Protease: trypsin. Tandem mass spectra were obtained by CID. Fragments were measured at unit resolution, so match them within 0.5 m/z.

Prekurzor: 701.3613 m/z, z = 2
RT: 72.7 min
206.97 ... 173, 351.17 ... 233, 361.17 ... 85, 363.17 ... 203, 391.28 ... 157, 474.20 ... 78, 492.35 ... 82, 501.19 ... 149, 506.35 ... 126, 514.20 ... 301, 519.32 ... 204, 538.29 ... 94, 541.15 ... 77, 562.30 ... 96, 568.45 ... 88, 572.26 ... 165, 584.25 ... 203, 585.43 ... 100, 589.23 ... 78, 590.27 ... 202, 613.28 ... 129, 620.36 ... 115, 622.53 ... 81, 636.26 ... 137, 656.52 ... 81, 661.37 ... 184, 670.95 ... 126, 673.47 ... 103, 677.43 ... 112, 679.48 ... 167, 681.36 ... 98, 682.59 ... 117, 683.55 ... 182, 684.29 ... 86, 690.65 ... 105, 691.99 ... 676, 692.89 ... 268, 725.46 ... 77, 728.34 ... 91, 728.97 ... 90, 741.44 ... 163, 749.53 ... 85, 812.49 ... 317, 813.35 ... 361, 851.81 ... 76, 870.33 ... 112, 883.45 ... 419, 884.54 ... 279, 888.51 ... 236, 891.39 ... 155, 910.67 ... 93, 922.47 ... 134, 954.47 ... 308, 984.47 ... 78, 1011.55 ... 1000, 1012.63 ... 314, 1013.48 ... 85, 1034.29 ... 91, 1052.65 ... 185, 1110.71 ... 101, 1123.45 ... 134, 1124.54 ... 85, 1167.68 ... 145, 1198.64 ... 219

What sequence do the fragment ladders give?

The precursor's neutral mass is 1400.708 Da, given m/z 701.3613 and charge 2+.

y ladder, read from the C-terminal end, beginning with water plus a proton (19.018):
y 351.17: +332.15 = residues not identified by this step
y 514.20: +163.03 = Y
y 613.28: +99.08 = V
y 741.44: +128.16 = K/Q
y 812.49: +71.05 = A
y 883.45: +70.96 = A
y 954.47: +71.02 = A
y 1011.55: +57.08 = G
y 1110.71: +99.16 = V
y 1167.68: +56.97 = G
What remains between the final y ion and the whole peptide (MH+)? 234.04 = residues not identified by this step

b ladder, starting at 1.007 for a proton, read from the N-terminus:
b 391.28: +390.27 = residues not identified by this step
b 519.32: +128.04 = perhaps K/Q, or A + G (order unknown)
b 590.27: +70.95 = A
b 661.37: +71.10 = A
b 888.51: +227.14 = perhaps A + R, or K/Q + V, or L/I + N (order unknown)
b 1198.64: +310.13 = perhaps F + Y, or M(+15.99) + Y (order unknown)
MH+ minus water minus the last b ion: 185.06 = perhaps A + N, or G + K/Q (order unknown)

b 1198.64 plus y 351.17 differs from the neutral mass plus two protons by 147.09 = F

So far the sequence reads [234.04 Da]GVGAAA(K/Q)VYF[185.06 Da], with masses in place of the unread parts.

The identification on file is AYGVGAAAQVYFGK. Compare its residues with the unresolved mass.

234.04 = AY (calculated 234.100)
185.06 = GK (calculated 185.116)
Calculated mass 1400.709 Da; observed 1400.708 Da.

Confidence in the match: high
Peak assignments: y3+ 351.17, a4+ 363.17, b4+ 391.28, b6-H2O+ 501.19, y10++ 506.35, y4+ 514.20, b6+ 519.32, a7+ 562.30, b7-H2O+ 572.26, b7+ 590.27, y5+ 613.28, b8+ 661.37, p-H2O++ 691.99, y6+ 741.44, y7+ 812.49, y8+ 883.45, y8+ 13C 884.54, b10+ 888.51, y9+ 954.47, y10+ 1011.55, y10+ 13C 1012.63, y11+ 1110.71, y12+ 1167.68, b12+ 1198.64